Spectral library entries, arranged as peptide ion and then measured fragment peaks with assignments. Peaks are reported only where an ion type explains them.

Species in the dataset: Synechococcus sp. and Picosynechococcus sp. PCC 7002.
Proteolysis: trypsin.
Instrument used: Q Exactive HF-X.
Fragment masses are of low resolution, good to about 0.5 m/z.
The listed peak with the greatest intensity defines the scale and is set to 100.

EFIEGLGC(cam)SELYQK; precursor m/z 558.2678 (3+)
258.41 15 y2-NH3
275.44 4 y2
277.26 3 b2
384.44 7 y6++
438.41 26 y3
464.29 10 y7++
493.01 100 y8++
501.44 17 b4-H2O
534.45 24 y4-NH3
578.03 83 y10++
618.68 13 b11++
642.34 38 y11++
671.47 17 b6-H2O
680.30 18 y5
689.47 31 b6
690.54 17 b6 iso1
746.56 67 b7
767.29 15 y6
906.53 2 b8
907.56 2 b8 iso1
984.60 1 y8
1122.59 4 b10
1123.43 2 b10 iso1
1235.51 3 b11
1236.50 2 b11 iso1
Estimated confidence: very strong, 99%

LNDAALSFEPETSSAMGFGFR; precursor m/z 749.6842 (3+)
322.30 11 y2
343.19 3 b3
379.32 28 y3
414.41 3 b4
468.29 5 b5-NH3
485.31 9 b5
526.32 33 y4
527.48 9 y4 iso1
531.05 6 y10++
581.40 15 b6-NH3
583.40 81 y5
584.36 23 y5 iso1
598.29 73 b6
599.35 12 b6 iso1
643.84 54 y12++
708.64 35 y13++
714.36 85 y6
715.44 21 y6 iso1
758.60 45 b15-H2O++
767.57 24 b15++
785.48 29 y7
816.60 25 y15-H2O++
824.15 19 b16-H2O++
825.31 100 y15++
872.49 21 y8
882.40 11 y16++
917.79 16 y17++
934.86 15 b18++
961.46 36 b9
962.38 13 b9 iso1
963.38 17 b19++
1010.62 8 y19++
1037.31 15 b20++
1286.60 4 y12
1287.77 3 y12 iso1
Estimated confidence: very strong, 99%

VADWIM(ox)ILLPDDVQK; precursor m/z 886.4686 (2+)
585.33 4 b5
683.34 2 y6-H2O
701.44 100 y6
702.43 29 y6 iso1
732.49 3 b6
814.43 44 y7
815.45 14 y7 iso1
845.47 8 b7
927.56 13 y8
928.46 8 y8 iso1
958.60 24 b8
959.55 9 b8 iso1
1040.65 5 y9
1053.63 2 b9-H2O
1071.64 47 b9
1072.51 27 b9 iso1
Estimated confidence: very strong, 99%

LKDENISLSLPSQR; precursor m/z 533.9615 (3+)
175.15 5 y1
487.35 100 y4
488.38 9 y4 iso1
548.34 25 b10-H2O++
557.20 61 b10++
687.44 8 y6
735.06 3 y13-H2O++
1113.62 4 b10
Estimated confidence: very strong, 98%

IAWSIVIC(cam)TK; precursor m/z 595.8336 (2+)
248.20 2 y2
367.26 9 y6++
371.27 6 b3
408.20 40 y3
440.32 4 b4-H2O
503.75 60 y8++
521.32 34 y4
586.92 63 p-H2O++
620.25 100 y5
670.27 24 b6
733.41 20 y6
734.58 5 y6 iso1
765.42 4 b7-H2O
783.44 17 b7
784.58 5 b7 iso1
820.43 27 y7
821.58 4 y7 iso1
943.57 5 b8
1006.51 18 y8
1077.58 9 y9
1078.57 3 y9 iso1
Estimated confidence: very strong, 99%

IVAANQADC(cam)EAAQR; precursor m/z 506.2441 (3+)
175.15 10 y1
185.18 7 a2
213.18 8 b2
223.26 4 y4++
284.29 6 b3
303.29 18 y2
334.74 22 b7++
355.36 11 b4
367.81 23 y6++
374.33 73 y3
375.35 13 y3 iso1
392.40 20 b8++
425.43 22 y7++
445.32 65 y4
460.94 16 y8++
472.42 19 b9++
572.06 86 b11++
597.41 22 b6
607.72 33 b12++
643.93 26 y12-H2O++
652.89 100 y12++
668.38 19 b7
671.98 17 b13++
734.32 21 y6
735.49 7 y6 iso1
783.42 16 b8
784.37 7 b8 iso1
832.28 3 y7-NH3
849.40 24 y7
850.48 6 y7 iso1
920.40 3 y8
943.34 6 b9
1072.45 8 b10
1073.48 2 b10 iso1
Estimated confidence: very strong, 99%